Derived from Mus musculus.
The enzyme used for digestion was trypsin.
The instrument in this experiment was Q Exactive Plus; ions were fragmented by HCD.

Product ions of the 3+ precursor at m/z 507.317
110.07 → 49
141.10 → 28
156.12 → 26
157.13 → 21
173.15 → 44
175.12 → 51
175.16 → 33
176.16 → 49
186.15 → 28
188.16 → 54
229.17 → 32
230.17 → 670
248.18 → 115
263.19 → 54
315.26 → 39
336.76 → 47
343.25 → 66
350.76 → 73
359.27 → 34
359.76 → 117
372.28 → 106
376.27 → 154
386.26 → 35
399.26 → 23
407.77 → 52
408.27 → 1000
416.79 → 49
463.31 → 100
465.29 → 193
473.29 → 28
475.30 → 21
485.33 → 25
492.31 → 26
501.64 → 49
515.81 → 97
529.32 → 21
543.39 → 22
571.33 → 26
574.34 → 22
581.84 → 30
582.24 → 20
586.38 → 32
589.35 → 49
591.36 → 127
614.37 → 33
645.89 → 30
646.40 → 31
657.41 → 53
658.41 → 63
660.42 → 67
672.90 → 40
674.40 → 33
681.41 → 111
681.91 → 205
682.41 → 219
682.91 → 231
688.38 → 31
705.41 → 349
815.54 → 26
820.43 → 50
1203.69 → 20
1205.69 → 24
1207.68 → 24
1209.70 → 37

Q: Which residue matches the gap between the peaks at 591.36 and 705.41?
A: Difference 114.05, in line with asparagine (N) (residue mass 114.04).

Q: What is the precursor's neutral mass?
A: A neutral mass of 1518.929 Da follows from (m/z − 1.00728) × 3.

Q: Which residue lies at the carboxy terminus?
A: Lysine [K].

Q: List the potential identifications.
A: (+229.16)-LK(+229.16)N(+0.98)NQSK(+229.16)
Match probability: 99%

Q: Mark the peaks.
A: 376.27 is y1, 463.31 is y2, 591.36 is y3, 705.41 is y4, 820.43 is y5, 589.35 is y6²⁺, 343.25 is b1, 350.76 is b2²⁺, 815.54 is b3, 408.27 is b3²⁺, 465.29 is b4²⁺, 529.32 is b5²⁺, 574.34 is y3-NH3, 688.38 is y4-NH3, 315.26 is a1, 501.64 is p-NH3³⁺, 473.29 is int K(+229.16)N(+0.98), 230.17 is intact tag

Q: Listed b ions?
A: b1, b2, b3, b4 and b5.

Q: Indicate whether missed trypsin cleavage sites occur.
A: Total missed: 1 (after K2).

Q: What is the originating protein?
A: Chromodomain-helicase-DNA-binding protein 5 (Chd5, A2A8L1), residues 854 to 860; number of other genes with the same peptide: 2.